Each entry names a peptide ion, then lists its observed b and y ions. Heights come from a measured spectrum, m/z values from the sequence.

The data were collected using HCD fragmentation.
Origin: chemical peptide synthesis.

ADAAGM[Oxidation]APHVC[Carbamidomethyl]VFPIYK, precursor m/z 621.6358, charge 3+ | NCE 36
  147.113 504 y1
  187.071 912 b2
  258.108 434 b3
  310.176 999 y2
  520.313 558 y4
  581.807 136 y9²⁺
  630.334 155 y10²⁺
  665.852 70 y11²⁺
  667.381 76 y5
  767.881 129 y13²⁺
  803.399 75 y14²⁺
  926.480 175 y7
  1259.661 75 y10

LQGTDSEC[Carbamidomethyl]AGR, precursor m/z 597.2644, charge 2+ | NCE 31
  175.119 31 y1
  232.140 39 y2
  242.150 353 b2
  299.171 50 b3
  303.178 32 y3
  463.208 81 y4
  515.246 28 b5
  540.722 104 y10²⁺
  592.251 70 y5
  679.283 150 y6
  794.310 142 y7
  895.357 104 y8
  952.379 999 y9

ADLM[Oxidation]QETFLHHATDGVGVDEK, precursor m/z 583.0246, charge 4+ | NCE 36
  147.113 283 y1
  187.071 179 b2
  276.155 487 y2
  300.155 192 b3
  391.182 457 y3
  447.191 102 b4
  490.251 78 y4
  547.272 999 y5
  564.270 124 y11²⁺
  575.249 33 b5
  632.799 106 y12²⁺
  646.341 77 y6
  689.341 85 y13²⁺
  703.362 228 y7
  813.400 61 y15²⁺
  818.389 111 y8
  877.921 36 y16²⁺
  919.437 153 y9
  920.420 73 b17²⁺
  990.474 130 y10
  1127.533 129 y11

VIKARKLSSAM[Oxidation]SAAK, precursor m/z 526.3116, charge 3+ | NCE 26
  147.113 90 y1
  213.160 132 b2
  218.150 27 y2
  348.748 36 b6²⁺
  405.290 93 b7²⁺
  492.322 37 b9²⁺
  618.840 195 y12²⁺
  680.392 55 b13²⁺
  682.888 999 y13²⁺
  715.911 172 b14²⁺
  739.430 78 y14²⁺
  768.356 44 y8

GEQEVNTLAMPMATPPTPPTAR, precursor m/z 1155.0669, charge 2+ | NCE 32
  175.119 73 y1
  187.071 66 b2
  315.130 90 b3
  444.173 137 b4
  541.309 257 y5
  543.241 72 b5
  657.284 14 b6
  739.410 32 y7
  758.332 33 b7
  836.462 599 y8
  871.416 36 b8
  937.510 106 y9
  942.453 79 b9
  1008.547 49 y10
  1073.493 31 b10
  1139.588 36 y11
  1236.641 999 y12
  1367.681 325 y13
  1438.718 367 y14
  1551.802 112 y15
  1652.850 54 y16
  1766.893 94 y17

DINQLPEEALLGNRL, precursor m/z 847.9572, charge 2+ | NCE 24
  132.102 55 y1
  229.118 100 b2
  288.203 44 y2
  343.161 79 b3
  459.267 209 y4
  471.220 439 b4
  556.309 122 y10²⁺
  572.352 120 y5
  584.304 458 b5
  685.436 61 y6
  733.902 58 y13²⁺
  756.473 79 y7
  782.410 220 b14²⁺
  790.444 108 y14²⁺
  1111.611 999 y10
  1123.563 32 b10
  1236.647 31 b11
  1352.753 31 y12

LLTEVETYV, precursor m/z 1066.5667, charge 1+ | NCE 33
  227.175 999 b2
  281.150 396 y2
  328.223 691 b3
  457.266 824 b4
  556.334 433 b5